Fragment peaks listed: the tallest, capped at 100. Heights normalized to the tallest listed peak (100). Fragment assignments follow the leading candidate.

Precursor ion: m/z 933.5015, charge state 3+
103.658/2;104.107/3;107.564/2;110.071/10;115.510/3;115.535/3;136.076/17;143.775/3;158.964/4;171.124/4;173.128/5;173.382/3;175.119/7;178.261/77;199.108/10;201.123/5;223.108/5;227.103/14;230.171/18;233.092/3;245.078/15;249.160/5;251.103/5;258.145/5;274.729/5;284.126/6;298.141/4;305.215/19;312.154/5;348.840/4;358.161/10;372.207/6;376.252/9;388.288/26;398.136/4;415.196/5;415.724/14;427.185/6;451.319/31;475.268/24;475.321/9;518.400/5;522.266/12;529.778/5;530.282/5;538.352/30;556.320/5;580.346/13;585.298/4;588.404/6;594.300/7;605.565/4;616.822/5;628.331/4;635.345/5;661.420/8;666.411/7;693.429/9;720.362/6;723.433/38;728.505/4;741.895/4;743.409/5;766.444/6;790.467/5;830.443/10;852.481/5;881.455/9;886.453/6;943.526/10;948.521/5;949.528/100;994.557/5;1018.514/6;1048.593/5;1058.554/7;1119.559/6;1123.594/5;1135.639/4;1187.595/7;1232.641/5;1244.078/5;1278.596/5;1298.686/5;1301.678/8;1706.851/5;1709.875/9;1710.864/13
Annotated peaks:
* 451.319 = y1+
* 538.352 = y2+
* 666.411 = y3+
* 723.433 = y4+
* 852.481 = y5+
* 949.528 = y6+
* 475.268 = y6++
* 1048.593 = y7+
* 1135.639 = y8+
* 1298.686 = y9+
* 251.103 = b2+
* 398.136 = b3+
* 830.443 = b4+
* 415.724 = b4++
* 943.526 = b5+
* 1058.554 = b6+
* 529.778 = b6++
* 1187.595 = b7+
* 594.300 = b7++
* 233.092 = b2-H2O+
* 766.444 = b4-CH4SO+
* 994.557 = b6-CH4SO+
* 1123.594 = b7-CH4SO+
* 585.298 = b7-H2O++
* 741.895 = b10-H2O++
* 223.108 = a2+
* 173.128 = internal LS-CO
* 199.108 = internal PE-CO
* 201.123 = internal LS
* 227.103 = internal PE
* 245.078 = internal DE
* 284.126 = internal PEG
* 358.161 = internal IDE
* 580.346 = internal M[Oxidation]K[TMTpro]
* 661.420 = internal K[TMTpro]ID
* 693.429 = internal M[Oxidation]K[TMTpro]I
* 743.409 = internal YM[Oxidation]K[TMTpro]
* 790.467 = internal K[TMTpro]IDE
* 136.076 = imm Y
* 305.215 = whole tag
* 530.282 = b6++ M+1
Match: SYM[Oxidation]K[TMTpro]IDELSLYSVPEGQSK[TMTpro] (very high, 99%)
Modified residues: oxidation on M3, a TMTpro tag on K4 and a TMTpro tag on K19 | Calculated mass: 2797.4705 Da | Precursor mass error: +4.3 ppm | Share of listed intensity explained: 58% | Cleavages seen: 15 of 18 | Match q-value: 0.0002 | Species: Mus musculus | Precursor neutral mass: 2797.483 Da

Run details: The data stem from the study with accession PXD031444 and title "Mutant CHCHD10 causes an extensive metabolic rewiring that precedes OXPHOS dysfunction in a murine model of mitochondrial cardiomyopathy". The sample derives from Mus musculus. Experimental condition: material: heart. The enzyme used for digestion was trypsin. Mass spectrometer Orbitrap Fusion Lumos, fragmentation HCD.